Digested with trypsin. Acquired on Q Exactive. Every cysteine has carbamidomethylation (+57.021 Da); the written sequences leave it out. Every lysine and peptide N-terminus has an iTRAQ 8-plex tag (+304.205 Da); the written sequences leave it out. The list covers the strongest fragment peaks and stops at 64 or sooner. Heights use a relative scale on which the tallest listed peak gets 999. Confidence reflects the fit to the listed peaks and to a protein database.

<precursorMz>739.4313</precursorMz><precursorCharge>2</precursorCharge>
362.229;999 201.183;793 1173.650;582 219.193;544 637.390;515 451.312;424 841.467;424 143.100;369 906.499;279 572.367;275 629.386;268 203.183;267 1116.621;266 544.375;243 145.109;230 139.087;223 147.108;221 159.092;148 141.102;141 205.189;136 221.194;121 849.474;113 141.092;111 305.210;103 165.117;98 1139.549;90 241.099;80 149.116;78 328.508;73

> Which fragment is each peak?
W immonium 159.092
intact tag 305.210
b1 362.229
y1 451.312
a3 544.375
b3 572.367
b4 629.386
y2 637.390
b6 841.467
y4 849.474
y5 906.499
y7 1116.621

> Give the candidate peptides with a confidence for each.
- GPLGPN[+0.9840]WK (0.99)

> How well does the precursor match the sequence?
The mass error is -4.7 ppm, as the calculated m/z is 739.4348.